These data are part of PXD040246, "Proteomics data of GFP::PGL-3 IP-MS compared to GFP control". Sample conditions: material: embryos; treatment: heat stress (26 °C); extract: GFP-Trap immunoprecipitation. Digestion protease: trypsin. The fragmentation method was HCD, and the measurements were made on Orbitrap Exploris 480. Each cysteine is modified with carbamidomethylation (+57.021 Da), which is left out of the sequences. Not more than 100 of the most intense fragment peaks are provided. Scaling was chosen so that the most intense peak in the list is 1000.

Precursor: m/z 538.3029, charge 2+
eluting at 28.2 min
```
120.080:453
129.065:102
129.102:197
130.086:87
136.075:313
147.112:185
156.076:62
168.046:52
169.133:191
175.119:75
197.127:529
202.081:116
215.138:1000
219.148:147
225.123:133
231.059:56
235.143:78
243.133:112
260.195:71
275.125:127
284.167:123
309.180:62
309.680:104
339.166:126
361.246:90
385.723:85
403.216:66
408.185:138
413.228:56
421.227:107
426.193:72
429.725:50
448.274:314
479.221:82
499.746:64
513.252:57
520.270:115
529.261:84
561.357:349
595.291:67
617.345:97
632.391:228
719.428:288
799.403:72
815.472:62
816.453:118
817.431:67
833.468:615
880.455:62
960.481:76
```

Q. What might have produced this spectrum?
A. {"EINSAISTIK": "very strong"}

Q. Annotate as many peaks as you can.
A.
y1-H2O	129.102
y1-NH3	130.086
y1	147.112
int. NS	202.081
a2	215.138
b2-H2O	225.123
b2	243.133
y2	260.195
b3-H2O	339.166
y3	361.246
b4-H2O	426.193
y4	448.274
y5	561.357
y6	632.391
y7	719.428
y8-H2O	815.472
y8-NH3	816.453
y8	833.468

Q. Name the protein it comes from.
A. Tubulin alpha chain (tba-5, Q19490), residues 327 to 336.

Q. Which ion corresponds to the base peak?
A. Assignment for m/z 215.138: a2, i.e. the first 2 residues (EI), charge 1+, minus CO.

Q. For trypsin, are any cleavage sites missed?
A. No, none.

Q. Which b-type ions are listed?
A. b2.